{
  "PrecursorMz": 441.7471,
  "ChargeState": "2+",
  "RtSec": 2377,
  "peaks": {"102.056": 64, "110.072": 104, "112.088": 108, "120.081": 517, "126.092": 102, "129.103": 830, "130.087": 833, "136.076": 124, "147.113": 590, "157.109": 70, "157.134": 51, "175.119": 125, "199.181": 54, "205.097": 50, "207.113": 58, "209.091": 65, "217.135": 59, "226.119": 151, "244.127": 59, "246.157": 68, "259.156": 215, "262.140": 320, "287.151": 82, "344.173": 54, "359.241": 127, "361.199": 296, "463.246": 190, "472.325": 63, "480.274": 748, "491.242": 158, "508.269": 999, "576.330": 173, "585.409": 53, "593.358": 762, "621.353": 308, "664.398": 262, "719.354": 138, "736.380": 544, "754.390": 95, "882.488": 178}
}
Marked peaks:
m/z 147.113: y1
m/z 262.140: y2
m/z 361.199: b3
m/z 508.269: b4
m/z 621.353: b5
m/z 736.380: b6
m/z 129.103: y1-H2O
m/z 130.087: y1-NH3
m/z 244.127: y2-H2O
m/z 287.151: b2-NH3
m/z 344.173: b3-NH3
m/z 491.242: b4-NH3
m/z 719.354: b6-NH3
m/z 480.274: a4
m/z 593.358: a5
m/z 882.488: p
m/z 205.097: internal FG
m/z 112.088: immonium R-NH3
m/z 120.081: immonium F
Candidates, best first: {"RFGFLDK": "99%"}
Elemental formula: C42H63N11O10 | Calculated monoisotopic mass: 881.4759 Da | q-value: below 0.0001 | Neutral mass: 881.480 Da

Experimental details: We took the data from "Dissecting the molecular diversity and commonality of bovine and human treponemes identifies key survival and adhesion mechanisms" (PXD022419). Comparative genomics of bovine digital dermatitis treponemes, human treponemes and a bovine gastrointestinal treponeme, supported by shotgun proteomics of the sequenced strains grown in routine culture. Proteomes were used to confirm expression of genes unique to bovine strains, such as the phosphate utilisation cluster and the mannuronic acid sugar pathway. The proteins had been digested by trypsin. Acquisition was done on Q Exactive.